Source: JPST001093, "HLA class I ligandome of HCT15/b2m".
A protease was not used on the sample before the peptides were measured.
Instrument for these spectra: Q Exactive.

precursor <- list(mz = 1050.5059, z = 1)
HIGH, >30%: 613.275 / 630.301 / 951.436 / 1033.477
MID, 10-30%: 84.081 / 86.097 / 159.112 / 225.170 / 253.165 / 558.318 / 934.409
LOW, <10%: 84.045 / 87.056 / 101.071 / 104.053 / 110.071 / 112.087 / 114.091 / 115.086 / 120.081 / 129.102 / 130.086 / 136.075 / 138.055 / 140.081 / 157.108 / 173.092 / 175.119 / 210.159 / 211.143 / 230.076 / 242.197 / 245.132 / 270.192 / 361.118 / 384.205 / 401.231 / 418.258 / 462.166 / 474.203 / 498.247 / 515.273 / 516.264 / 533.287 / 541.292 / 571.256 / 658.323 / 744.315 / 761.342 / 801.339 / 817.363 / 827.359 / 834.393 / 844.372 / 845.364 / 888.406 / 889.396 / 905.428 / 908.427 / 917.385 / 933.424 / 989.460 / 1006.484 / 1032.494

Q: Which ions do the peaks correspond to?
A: 270.192 = b2 +RL | 401.231 = b3 +M | 515.273 = b4 +N | 630.301 = b5 +D | 761.342 = b6 +M | 933.424 = b8 +TA | 498.247 = b4-NH3 | 613.275 = b5-NH3 | 744.315 = b6-NH3 | 844.372 = b7-H2O | 845.364 = b7-NH3 | 242.197 = a2 | 905.428 = a8 | 1032.494 = precursor-H2O | 1033.477 = precursor-NH3 | 173.092 = int TA | 230.076 = int ND | 245.132 = int LM | 361.118 = int MND | 462.166 = int NDMT | 474.203 = int LMND | 86.097 = immonium L/I | 87.056 = immonium N | 104.053 = immonium M | 112.087 = immonium R-NH3

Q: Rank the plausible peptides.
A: RLMNDMTAV (prob. 0.99)

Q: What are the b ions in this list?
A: b2, b3, b4, b5, b6 and b8.

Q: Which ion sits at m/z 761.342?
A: m/z 761.342 corresponds to b6, i.e. the first 6 residues (RLMNDM), charge 1+.

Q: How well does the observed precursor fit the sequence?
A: By calculation the m/z is 1050.5071, which means an error of -1.1 ppm.

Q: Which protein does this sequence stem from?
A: Heat shock protein 105 kDa (HSPH1, Q92598), residues 169 to 177.